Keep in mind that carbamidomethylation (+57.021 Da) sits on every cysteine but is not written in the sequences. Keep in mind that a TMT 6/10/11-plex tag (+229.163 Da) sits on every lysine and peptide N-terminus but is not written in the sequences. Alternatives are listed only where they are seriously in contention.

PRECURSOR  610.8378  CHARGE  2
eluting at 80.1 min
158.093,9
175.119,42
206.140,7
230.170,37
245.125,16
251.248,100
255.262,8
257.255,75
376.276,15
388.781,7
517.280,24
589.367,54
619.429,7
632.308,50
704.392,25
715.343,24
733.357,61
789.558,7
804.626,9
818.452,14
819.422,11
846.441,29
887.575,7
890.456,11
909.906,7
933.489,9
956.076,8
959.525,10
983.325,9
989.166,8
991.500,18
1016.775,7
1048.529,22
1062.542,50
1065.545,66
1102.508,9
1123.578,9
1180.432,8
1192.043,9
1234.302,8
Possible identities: {"TADDTILSR": 0.99}
Molecular formula: C48[13C]4H90N13[15N]O19; Error: -0.1 ppm; Intensity explained: 45%; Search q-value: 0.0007; Source protein: Uncharacterized protein (MGAL_10B077203, A0A8B6C6F0); Location: 78-86; Species: Mytilus galloprovincialis; Stretches of unproven order: none
Annotation:
158.093,9 y(1)-NH3
175.119,42 y(1)
206.140,7 ?
230.170,37 tag ion
245.125,16 y(2)-NH3
251.248,100 ?
255.262,8 ?
257.255,75 ?
376.276,15 ?
388.781,7 ?
517.280,24 b(3)
589.367,54 y(5)
619.429,7 ?
632.308,50 b(4)
704.392,25 y(6)
715.343,24 b(5)-H2O
733.357,61 b(5)
789.558,7 ?
804.626,9 ?
818.452,14 ?
819.422,11 y(7)
846.441,29 b(6)
887.575,7 ?
890.456,11 y(8)
909.906,7 ?
933.489,9 ?
956.076,8 ?
959.525,10 b(7)
983.325,9 ?
989.166,8 ?
991.500,18 ?
1016.775,7 ?
1048.529,22 ?
1062.542,50 ?
1065.545,66 ?
1102.508,9 ?
1123.578,9 ?
1180.432,8 ?
1192.043,9 ?
1234.302,8 ?

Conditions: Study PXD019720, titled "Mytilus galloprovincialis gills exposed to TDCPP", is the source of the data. Species of origin: Mytilus galloprovincialis. Experimental condition: run type: fraction series; material: gills; mixed conditions: control, solvent control (acetone) and TDCPP 10 µg/L at 7 and 28 days; extract: high pH reversed-phase peptide fraction; fraction: fraction 1. Digested with trypsin. Instrument for these spectra: LTQ Orbitrap Elite.